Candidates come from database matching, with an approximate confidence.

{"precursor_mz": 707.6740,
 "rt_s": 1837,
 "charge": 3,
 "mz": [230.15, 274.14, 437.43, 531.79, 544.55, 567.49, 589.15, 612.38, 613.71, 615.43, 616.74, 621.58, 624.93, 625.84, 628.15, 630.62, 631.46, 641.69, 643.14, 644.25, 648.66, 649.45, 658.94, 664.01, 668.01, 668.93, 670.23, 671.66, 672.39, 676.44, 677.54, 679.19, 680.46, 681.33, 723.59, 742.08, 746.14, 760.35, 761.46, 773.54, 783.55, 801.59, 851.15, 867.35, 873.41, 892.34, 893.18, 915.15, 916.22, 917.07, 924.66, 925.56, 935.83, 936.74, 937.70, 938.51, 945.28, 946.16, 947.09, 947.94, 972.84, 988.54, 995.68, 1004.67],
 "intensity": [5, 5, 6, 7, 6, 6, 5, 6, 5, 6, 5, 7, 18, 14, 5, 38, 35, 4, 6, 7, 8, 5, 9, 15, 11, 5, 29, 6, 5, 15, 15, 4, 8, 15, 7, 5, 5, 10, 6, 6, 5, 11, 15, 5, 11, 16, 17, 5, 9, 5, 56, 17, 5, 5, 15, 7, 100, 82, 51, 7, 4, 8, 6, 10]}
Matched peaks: {"b2+": 274.14, "b8++": 531.79, "b10++": 624.93, "y16+++": 670.23, "b5+": 676.44, "b11++": 681.33, "y12++": 723.59, "y6+": 760.35, "y6+ iso1": 761.46, "b6+": 773.54, "y13++ or b13-H2O++": 801.59, "y14++": 851.15, "b14++": 867.35, "y7+": 873.41, "y15++": 924.66, "y8+": 988.54, "y16++": 1004.67}
Hits:
1. LC[+57.0215]M[+15.9949]VRPC[+57.0215]EADLEENIKK (99%)
Modified residues: carbamidomethylation on C2, oxidation on M3 and carbamidomethylation on C7
Chemical formula: C87H149N25O30S3
Precursor error: -2.9 ppm
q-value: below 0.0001
Protein: CCN family member 2 (CCN2, P29279)
Taxon: Homo sapiens
Observed mass: 2120.000 Da

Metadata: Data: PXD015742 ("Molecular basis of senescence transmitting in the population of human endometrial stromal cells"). The analysed material came from Homo sapiens. Recorded for this sample: strain: endometrial stromal cells from menstrual blood; material: conditioned medium (secretome); treatment: sublethal H2O2 oxidative stress (senescent); time: 7 days after oxidative stress; medium: serum-free DMEM/F12, 16 h conditioning. The protease here was trypsin. Mass spectrometer used: LTQ Orbitrap Velos. Fragment tolerance: 0.5 m/z.